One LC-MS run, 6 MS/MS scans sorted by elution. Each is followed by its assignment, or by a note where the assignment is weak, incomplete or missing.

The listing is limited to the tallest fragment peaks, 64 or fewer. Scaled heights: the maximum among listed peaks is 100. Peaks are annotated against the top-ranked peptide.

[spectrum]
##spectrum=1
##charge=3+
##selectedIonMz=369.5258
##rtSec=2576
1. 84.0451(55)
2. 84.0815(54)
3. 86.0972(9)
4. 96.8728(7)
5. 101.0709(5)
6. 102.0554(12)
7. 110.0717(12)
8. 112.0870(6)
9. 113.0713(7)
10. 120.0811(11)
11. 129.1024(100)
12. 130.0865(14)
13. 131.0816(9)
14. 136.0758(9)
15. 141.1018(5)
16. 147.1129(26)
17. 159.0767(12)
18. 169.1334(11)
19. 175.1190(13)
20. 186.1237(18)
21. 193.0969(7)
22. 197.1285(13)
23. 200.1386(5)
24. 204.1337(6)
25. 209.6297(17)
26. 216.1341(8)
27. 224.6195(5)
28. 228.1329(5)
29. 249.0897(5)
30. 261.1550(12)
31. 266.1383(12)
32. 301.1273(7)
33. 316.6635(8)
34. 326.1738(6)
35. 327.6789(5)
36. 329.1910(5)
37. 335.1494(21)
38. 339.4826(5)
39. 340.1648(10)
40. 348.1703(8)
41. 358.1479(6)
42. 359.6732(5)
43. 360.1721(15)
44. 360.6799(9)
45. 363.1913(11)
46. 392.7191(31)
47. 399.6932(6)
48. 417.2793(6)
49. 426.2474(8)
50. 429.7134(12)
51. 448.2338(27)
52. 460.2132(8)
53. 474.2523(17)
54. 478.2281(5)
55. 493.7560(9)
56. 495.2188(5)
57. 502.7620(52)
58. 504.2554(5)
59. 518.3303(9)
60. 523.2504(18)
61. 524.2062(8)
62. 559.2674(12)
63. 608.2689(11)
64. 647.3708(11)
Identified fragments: 147.1129 -> y1 | 417.2793 -> y4 | 518.3303 -> y5 | 647.3708 -> y6 | 392.7191 -> y7^2 | 474.2523 -> y8^2 | 502.7620 -> y9^2 | 159.0767 -> b2 | 129.1024 -> y1-H2O | 130.0865 -> y1-NH3 | 493.7560 -> y9-H2O^2 | 131.0816 -> a2 | 363.1913 -> precursor-H2O^3 | 84.0451 -> Imm-E-H2O | 84.0815 -> Imm-K-NH3 | 102.0554 -> Imm-E | 110.0717 -> Imm-H | 136.0758 -> Imm-Y
Interpretation: TGYHETAAKK via the M+1 peak (prob. 0.99)

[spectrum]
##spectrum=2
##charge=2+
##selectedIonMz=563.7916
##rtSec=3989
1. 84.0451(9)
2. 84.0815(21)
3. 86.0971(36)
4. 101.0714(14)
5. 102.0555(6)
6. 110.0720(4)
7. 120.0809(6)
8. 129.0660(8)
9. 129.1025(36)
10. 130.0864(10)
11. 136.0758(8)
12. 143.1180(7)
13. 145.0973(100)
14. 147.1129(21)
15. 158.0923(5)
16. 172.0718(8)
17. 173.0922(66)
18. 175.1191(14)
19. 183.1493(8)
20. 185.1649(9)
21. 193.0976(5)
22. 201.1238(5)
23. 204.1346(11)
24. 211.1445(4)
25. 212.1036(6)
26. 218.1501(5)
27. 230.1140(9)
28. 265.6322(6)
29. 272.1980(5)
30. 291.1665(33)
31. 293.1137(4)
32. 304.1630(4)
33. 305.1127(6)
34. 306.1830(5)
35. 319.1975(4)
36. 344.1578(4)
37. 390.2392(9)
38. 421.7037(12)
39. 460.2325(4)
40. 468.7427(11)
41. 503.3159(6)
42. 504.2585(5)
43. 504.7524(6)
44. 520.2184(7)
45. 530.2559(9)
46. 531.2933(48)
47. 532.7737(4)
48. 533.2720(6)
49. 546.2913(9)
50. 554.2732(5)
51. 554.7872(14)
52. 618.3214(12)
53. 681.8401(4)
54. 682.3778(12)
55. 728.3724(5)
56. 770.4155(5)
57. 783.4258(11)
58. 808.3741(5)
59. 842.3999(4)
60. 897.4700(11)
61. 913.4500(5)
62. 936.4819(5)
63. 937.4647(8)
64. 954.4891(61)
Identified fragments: 147.1129 -> y1 | 218.1501 -> y2 | 319.1975 -> y3 | 531.2933 -> b4 | 129.1025 -> y1-H2O | 130.0864 -> y1-NH3 | 201.1238 -> y2-NH3 | 554.7872 -> precursor-NH3^2 | 84.0451 -> Imm-E-H2O | 84.0815 -> Imm-K-NH3 | 86.0971 -> Imm-L/I | 102.0555 -> Imm-E | 120.0809 -> Imm-F
Interpretation: RLNFM(ox)ETAK via the M+1 peak (prob. 0.55)

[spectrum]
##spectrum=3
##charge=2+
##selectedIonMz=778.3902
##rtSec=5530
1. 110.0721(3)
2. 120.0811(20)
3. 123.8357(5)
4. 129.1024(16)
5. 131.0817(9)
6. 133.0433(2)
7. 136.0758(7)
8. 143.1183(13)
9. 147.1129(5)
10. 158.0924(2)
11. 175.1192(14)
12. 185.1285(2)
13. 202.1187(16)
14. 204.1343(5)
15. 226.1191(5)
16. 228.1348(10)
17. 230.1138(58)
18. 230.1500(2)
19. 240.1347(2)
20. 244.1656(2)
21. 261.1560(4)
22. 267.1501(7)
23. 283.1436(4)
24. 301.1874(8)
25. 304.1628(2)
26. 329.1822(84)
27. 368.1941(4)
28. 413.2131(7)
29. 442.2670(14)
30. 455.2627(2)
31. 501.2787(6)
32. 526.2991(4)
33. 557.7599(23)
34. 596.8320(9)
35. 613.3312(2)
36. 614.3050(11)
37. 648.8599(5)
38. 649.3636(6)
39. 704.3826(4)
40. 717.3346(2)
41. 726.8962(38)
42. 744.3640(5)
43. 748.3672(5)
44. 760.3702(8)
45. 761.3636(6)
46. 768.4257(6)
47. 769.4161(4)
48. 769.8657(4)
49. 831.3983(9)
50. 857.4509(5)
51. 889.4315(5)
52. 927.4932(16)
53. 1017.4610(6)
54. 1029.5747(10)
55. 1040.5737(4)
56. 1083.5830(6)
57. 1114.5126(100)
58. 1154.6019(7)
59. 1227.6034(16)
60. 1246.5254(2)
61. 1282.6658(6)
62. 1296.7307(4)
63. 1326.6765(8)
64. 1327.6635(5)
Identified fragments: 175.1192 -> y1 | 744.3640 -> y7 | 831.3983 -> y8 | 1017.4610 -> y10 | 1114.5126 -> y11 | 557.7599 -> y11^2 | 1227.6034 -> y12 | 614.3050 -> y12^2 | 1326.6765 -> y13 | 230.1138 -> b2 | 329.1822 -> b3 | 442.2670 -> b4 | 158.0924 -> y1-NH3 | 131.0817 -> a1 | 202.1187 -> a2 | 301.1874 -> a3 | 226.1191 -> int(PQ)
Interpretation: (cam)-TAVLPGESPQSAADR (prob. 0.70)

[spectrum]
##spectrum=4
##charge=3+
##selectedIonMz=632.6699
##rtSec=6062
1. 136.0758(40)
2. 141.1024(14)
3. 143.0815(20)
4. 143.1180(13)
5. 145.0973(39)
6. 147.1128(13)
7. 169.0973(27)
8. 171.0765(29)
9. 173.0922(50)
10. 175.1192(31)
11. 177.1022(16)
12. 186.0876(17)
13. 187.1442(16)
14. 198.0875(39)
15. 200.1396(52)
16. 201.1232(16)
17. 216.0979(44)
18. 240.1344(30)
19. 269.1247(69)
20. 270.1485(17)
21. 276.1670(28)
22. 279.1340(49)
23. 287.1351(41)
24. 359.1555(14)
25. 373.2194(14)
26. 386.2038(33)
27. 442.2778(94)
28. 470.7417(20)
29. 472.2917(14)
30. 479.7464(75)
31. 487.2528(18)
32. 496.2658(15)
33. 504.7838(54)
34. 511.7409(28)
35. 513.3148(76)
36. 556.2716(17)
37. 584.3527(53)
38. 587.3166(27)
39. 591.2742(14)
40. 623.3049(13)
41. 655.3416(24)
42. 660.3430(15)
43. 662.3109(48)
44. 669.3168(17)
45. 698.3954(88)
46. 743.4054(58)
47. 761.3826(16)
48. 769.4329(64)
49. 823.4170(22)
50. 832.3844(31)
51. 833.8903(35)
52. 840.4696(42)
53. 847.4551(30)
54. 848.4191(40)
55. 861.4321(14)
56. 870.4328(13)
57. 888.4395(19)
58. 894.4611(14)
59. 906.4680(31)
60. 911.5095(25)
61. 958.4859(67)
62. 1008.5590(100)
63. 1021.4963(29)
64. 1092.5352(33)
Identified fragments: 175.1192 -> y1 | 442.2778 -> y4 | 513.3148 -> y5 | 584.3527 -> y6 | 698.3954 -> y7 | 769.4329 -> y8 | 840.4696 -> y9 | 911.5095 -> y10 | 1008.5590 -> y11 | 504.7838 -> y11^2 | 216.0979 -> b2 | 287.1351 -> b3 | 386.2038 -> b4 | 487.2528 -> b5 | 888.4395 -> b9 | 496.2658 -> y11-NH3^2 | 198.0875 -> b2-H2O | 269.1247 -> b3-H2O | 556.2716 -> b6-H2O | 655.3416 -> b7-H2O | 870.4328 -> b9-H2O | 141.1024 -> int(PA-CO) | 143.0815 -> int(AA) | 145.0973 -> int(TA-CO) | 169.0973 -> int(PA) | 173.0922 -> int(TA) | 186.0876 -> int(AN) | 201.1232 -> int(VT) | 240.1344 -> int(PAA)
Interpretation: (cam)-GTAVTSVNTPAAANAAPVAR (prob. 0.70)

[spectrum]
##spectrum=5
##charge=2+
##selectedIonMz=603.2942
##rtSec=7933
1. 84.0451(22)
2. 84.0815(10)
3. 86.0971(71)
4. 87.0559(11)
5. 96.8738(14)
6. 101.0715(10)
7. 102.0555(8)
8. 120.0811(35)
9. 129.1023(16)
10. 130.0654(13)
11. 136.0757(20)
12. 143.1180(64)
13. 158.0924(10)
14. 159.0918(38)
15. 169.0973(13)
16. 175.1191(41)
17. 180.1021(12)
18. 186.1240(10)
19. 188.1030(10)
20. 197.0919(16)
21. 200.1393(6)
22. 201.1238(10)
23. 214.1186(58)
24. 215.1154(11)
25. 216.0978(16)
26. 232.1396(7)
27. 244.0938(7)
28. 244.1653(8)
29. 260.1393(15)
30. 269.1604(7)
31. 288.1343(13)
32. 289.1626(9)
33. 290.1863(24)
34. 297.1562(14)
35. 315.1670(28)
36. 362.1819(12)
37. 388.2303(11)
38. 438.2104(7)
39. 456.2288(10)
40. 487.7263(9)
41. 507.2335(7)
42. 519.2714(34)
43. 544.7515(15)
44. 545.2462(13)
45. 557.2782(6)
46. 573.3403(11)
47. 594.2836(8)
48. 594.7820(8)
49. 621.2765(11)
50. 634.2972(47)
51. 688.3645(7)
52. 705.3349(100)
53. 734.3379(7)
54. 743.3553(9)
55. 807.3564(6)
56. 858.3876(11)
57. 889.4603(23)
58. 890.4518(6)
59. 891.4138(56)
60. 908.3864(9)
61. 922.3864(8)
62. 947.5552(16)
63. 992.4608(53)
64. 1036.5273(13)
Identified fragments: 175.1191 -> y1 | 289.1626 -> y2 | 388.2303 -> y3 | 519.2714 -> y4 | 634.2972 -> y5 | 705.3349 -> y6 | 891.4138 -> y7 | 992.4608 -> y8 | 214.1186 -> b2 | 315.1670 -> b3 | 158.0924 -> y1-NH3 | 487.7263 -> y8-H2O^2 | 544.7515 -> y9-H2O^2 | 545.2462 -> y9-NH3^2 | 197.0919 -> b2-NH3 | 297.1562 -> b3-H2O | 186.1240 -> a2 | 594.2836 -> precursor-H2O^2 | 594.7820 -> precursor-NH3^2 | 188.1030 -> int(NT-CO) | 216.0978 -> int(NT) | 260.1393 -> int(TW-CO) | 288.1343 -> int(TW) | 87.0559 -> Imm-N | 159.0918 -> Imm-W
Interpretation: VNTWADMVNR (prob. 0.99)

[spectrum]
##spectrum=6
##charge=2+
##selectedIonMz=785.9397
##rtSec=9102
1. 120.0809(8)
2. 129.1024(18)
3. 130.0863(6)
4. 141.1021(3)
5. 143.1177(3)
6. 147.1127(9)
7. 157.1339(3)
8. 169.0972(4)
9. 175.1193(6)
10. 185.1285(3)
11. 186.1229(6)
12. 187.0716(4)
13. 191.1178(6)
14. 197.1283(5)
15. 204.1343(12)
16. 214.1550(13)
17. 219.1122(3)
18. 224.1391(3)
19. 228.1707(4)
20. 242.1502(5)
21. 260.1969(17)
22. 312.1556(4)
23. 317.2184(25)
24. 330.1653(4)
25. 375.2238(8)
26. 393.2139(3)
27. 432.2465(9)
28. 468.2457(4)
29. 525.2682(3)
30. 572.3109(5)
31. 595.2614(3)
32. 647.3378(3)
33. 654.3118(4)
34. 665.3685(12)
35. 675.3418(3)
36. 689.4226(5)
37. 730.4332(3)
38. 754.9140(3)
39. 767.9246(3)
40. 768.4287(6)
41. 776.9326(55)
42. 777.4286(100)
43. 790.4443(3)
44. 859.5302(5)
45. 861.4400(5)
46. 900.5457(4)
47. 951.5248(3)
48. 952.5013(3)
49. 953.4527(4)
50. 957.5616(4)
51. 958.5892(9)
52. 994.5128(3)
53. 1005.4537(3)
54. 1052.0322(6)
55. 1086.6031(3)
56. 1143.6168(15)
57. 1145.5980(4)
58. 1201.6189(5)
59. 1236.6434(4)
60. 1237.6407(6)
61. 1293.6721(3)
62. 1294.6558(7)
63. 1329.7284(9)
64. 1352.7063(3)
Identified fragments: 147.1127 -> y1 | 260.1969 -> y2 | 375.2238 -> y3 | 730.4332 -> y6 | 900.5457 -> y8 | 1086.6031 -> y9 | 1201.6189 -> y10 | 1329.7284 -> y11 | 665.3685 -> y11^2 | 242.1502 -> b2 | 129.1024 -> y1-H2O | 130.0863 -> y1-NH3 | 224.1391 -> b2-H2O | 468.2457 -> b4-NH3 | 654.3118 -> b5-NH3 | 953.4527 -> b8-NH3 | 1293.6721 -> b11-H2O | 1294.6558 -> b11-NH3 | 647.3378 -> b11-H2O^2 | 214.1550 -> a2 | 776.9326 -> precursor-H2O^2 | 777.4286 -> precursor-NH3^2
Interpretation: QIKDE(cam)GIELIDLK (prob. 0.45) / QIKDEGIE(cam)LIDLK (prob. 0.20)
The fragments leave the site open.

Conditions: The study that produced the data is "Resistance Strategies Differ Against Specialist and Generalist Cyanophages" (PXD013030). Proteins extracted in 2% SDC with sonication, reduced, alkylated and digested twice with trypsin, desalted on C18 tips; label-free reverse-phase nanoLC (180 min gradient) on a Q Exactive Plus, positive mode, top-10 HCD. Sample conditions: organism: Synechococcus; treatment: cyanophage infection. The peptides come from proteins digested with trypsin. Fragmentation type: HCD.